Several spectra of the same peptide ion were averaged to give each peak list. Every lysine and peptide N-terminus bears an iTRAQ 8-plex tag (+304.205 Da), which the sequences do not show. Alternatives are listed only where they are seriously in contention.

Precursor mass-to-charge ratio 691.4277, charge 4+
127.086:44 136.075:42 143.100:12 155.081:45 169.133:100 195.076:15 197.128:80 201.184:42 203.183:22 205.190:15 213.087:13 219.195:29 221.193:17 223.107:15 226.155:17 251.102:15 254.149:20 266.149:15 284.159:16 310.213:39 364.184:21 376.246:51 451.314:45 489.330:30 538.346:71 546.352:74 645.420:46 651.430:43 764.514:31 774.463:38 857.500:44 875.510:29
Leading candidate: ALGVETVPVLVGPVSYLLLSK (0.99)
Chemical formula: C116[13C]14H220N28[15N]2O34
Theoretical neutral mass: 2761.6819 Da
Explained intensity: 84%
Backbone bonds with an ion: 10 of 20
Species: Arabidopsis thaliana
Order taken from the database: V7-L17
Matched peaks: {"127.086": "GP-CO internal", "136.075": "imm. Y", "155.081": "GP internal", "169.133": "VP-CO internal", "197.128": "VP internal", "223.107": "SY-CO internal", "251.102": "SY internal", "254.149": "VGP internal", "266.149": "PVS-H2O internal", "284.159": "PVS internal", "310.213": "PVL internal", "364.184": "SYL internal", "376.246": "b1+", "451.314": "y1+", "489.330": "b2+", "538.346": "y2+", "546.352": "b3+", "645.420": "b4+", "651.430": "y3+", "764.514": "y4+", "774.463": "b5+", "857.500": "b6-H2O+", "875.510": "b6+"}

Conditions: Source organism: Arabidopsis thaliana. Peptide fragmentation: HCD.